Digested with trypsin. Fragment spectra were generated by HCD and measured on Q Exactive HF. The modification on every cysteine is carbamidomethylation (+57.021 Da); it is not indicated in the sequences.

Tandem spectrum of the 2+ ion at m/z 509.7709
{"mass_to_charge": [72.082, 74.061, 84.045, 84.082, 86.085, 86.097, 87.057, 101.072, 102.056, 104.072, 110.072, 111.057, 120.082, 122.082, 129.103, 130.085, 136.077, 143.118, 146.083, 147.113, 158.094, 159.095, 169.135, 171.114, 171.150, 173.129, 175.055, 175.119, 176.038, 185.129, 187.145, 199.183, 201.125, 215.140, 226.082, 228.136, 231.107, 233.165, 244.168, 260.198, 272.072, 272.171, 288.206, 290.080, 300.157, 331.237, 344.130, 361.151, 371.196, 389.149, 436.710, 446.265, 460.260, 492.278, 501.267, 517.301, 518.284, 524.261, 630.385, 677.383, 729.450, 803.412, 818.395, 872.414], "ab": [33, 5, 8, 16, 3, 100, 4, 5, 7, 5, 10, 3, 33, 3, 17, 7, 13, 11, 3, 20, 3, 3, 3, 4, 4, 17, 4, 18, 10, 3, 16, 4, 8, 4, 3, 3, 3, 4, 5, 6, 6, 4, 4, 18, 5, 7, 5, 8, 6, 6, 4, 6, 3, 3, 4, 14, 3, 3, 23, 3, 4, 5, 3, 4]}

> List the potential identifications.
(fo)-M(ox)NVLADALK (good, 90%)

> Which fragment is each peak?
V immonium 72.082
K-NH3 immonium 84.082
L/I immonium 86.097
N immonium 87.057
y1-H2O+ 129.103
y1-NH3+ 130.085
y1+ 147.113
b1+ 176.038
LA internal 185.129
b2-CH4SO+ 226.082
y2+ 260.198
b2-H2O+ 272.072
b2+ 290.080
LAD internal 300.157
y3+ 331.237
a3+ 361.151
LADA internal 371.196
b3+ 389.149
y4+ 446.265
y5+ 517.301
y6+ 630.385
y7+ 729.450
b8+ 872.414

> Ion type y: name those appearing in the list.
y1, y2, y3, y4, y5, y6 and y7.

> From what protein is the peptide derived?
Small ribosomal subunit protein uS8 (RPS15A, P62244), residues 4 to 12.